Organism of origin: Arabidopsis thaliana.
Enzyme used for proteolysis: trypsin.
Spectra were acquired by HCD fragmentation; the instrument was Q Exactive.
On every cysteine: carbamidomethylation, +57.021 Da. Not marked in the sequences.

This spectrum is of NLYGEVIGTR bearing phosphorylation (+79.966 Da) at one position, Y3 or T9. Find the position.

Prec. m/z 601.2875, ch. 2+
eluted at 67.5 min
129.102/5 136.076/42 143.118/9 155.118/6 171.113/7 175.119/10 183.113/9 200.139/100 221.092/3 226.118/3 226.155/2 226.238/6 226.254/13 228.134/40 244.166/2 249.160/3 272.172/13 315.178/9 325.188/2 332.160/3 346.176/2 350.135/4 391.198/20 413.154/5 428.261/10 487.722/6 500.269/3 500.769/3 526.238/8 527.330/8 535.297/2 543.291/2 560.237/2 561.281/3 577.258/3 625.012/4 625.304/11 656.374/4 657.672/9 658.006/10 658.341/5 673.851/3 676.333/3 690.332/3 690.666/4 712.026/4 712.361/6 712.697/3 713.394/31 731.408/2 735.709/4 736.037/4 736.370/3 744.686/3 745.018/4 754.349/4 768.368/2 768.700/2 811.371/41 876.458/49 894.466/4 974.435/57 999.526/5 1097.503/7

T9 bears the modification, and the peptide is NLYGEVIGT(+79.97)R. Ion evidence (b3 at 391.198, y5 at 625.304 and y7 at 811.371) fits T9, not Y3.

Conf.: confident, 99%
Peak annotations: {"175.119": "y1", "413.154": "y3", "526.238": "y4", "625.304": "y5", "754.349": "y6", "811.371": "y7", "974.435": "y8", "487.722": "y8^2", "228.134": "b2", "391.198": "b3", "577.258": "b5", "676.333": "b6", "315.178": "y3-98", "428.261": "y4-98", "527.330": "y5-98", "656.374": "y6-98", "713.394": "y7-98", "876.458": "y8-98", "560.237": "b5-17", "200.139": "a2", "143.118": "int(IG-28)", "171.113": "int(IG)", "221.092": "int(YG)", "350.135": "int(YGE)", "136.076": "immonium Y"}